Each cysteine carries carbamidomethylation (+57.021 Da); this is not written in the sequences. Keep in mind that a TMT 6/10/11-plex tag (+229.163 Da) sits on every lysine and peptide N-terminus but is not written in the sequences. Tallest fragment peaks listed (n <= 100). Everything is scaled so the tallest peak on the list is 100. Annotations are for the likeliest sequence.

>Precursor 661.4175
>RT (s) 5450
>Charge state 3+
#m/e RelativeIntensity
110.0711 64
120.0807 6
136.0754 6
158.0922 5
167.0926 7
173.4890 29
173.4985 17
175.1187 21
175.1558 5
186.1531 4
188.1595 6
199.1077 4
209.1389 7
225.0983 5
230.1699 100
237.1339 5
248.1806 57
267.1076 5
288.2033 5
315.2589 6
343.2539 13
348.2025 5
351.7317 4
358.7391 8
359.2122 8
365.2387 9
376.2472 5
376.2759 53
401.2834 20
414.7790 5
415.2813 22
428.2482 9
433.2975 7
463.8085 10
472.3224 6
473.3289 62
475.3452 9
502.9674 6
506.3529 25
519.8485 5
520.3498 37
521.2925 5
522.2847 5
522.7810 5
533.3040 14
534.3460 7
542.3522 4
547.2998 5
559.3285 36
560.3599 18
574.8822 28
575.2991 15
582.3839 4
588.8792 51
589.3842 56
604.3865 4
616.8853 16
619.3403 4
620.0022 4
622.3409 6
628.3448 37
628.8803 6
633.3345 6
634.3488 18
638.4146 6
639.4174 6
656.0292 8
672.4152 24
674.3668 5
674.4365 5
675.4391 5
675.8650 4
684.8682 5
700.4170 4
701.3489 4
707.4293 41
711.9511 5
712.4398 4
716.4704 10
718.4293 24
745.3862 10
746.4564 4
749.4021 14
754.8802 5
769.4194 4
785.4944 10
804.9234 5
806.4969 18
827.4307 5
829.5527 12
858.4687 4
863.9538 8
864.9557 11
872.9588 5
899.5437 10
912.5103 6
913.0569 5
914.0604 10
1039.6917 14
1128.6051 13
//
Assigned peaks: cleaved tag 230.1699, immonium H 110.0711, y2+ 473.3289, y1+ 376.2759, b6++ 588.8792, y4+ 707.4293, b5++ 520.3498, b3++ 415.2813, y3+ 560.3599, y5+ 806.4969, b5+ 1039.6917, b3+ 829.5527, b2+ 716.4704, b4++ 463.8085, b2++ 358.7391, b1+ 359.2122, immonium F 120.0807, b7++ 638.4146, internal PLH 348.2025, b8++ 711.9511, b9-H2O++ 746.4564, y3-H2O+ 542.3522
Assignment: EKIPLHVFSPK
Conf.: high
Modifications: only the fixed ones
Neutral mass: 1981.231 Da
Likely interfering peptide: LTDIINNDHENVK (3+, m/z 661.70): y2+ 475.3452, b3+ 559.3285, y3+ 589.3842, b4+ 672.4152, y4+ 718.4293, b5+ 785.4944, b6+ 899.5437, b8+ 1128.6051

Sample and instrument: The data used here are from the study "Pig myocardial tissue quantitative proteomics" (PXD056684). Sample species: Sus scrofa domesticus. Sample details: strain: Large White; material: myocardial tissue. Proteins were cut into peptides with trypsin. Fragmentation by HCD; spectra measured on Orbitrap Fusion.